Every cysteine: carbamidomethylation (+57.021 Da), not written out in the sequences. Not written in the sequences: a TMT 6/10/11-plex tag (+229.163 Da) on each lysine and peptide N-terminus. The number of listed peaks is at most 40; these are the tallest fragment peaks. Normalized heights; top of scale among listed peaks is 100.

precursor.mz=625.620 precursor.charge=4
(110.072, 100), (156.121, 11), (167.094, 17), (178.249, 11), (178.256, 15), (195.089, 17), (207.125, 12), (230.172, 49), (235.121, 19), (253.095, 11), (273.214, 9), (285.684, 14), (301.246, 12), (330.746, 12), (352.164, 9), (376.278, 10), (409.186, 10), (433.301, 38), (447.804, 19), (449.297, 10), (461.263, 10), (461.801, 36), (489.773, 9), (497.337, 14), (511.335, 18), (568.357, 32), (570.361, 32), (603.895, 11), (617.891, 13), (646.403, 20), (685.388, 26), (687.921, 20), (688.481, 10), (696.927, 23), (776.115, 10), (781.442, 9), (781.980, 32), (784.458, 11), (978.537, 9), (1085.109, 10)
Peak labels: -
Best candidate: no confident match

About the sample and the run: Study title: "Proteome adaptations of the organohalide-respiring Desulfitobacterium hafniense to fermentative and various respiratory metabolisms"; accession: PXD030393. Biological source: Desulfitobacterium hafniense DCB-2. Conditions of this sample: strain: DCB-2; material: cells; extract: OFF-Gel peptide fraction; fraction: 11. Digest: trypsin. Fragmentation was carried out by HCD, with Orbitrap Fusion Lumos as the instrument.